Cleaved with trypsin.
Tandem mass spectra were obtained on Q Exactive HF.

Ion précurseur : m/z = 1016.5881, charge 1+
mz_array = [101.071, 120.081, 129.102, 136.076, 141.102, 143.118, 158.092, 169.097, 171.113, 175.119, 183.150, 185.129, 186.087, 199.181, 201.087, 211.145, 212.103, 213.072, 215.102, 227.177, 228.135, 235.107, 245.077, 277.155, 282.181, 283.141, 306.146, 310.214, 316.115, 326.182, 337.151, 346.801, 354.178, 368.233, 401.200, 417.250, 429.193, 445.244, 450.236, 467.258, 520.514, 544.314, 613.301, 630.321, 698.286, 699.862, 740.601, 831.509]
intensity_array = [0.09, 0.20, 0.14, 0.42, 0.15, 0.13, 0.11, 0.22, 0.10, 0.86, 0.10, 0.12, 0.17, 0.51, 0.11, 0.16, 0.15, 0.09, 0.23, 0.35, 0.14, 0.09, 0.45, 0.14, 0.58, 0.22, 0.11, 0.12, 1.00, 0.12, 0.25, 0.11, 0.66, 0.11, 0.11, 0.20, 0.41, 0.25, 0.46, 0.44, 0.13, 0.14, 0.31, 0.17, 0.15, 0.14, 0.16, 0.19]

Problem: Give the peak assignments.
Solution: y1 +R = 175.119; y7 = 831.509; b2 +AN = 186.087; b3 +P = 283.141; b4 +A = 354.178; b5 +L = 467.258; b6 +Y = 630.321; b4-NH3 = 337.151; b5-NH3 = 450.236; b6-NH3 = 613.301; a2 = 158.092; a4 = 326.182; int PAL = 282.181; int PALY = 445.244; int PALYV = 544.314; imm. Y = 136.076

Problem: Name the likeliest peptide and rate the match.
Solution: ANPALYVLR, probability 99%

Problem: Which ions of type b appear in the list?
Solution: b2, b3, b4, b5 and b6.

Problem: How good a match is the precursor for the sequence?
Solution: The theoretical value, m/z 1016.5887, yields a relative error of -0.6 ppm.

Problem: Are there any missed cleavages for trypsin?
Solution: It has none.

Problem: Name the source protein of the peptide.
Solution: Pre-mRNA-processing-splicing factor 8 (Prpf8, Q99PV0), residues 1736 to 1744.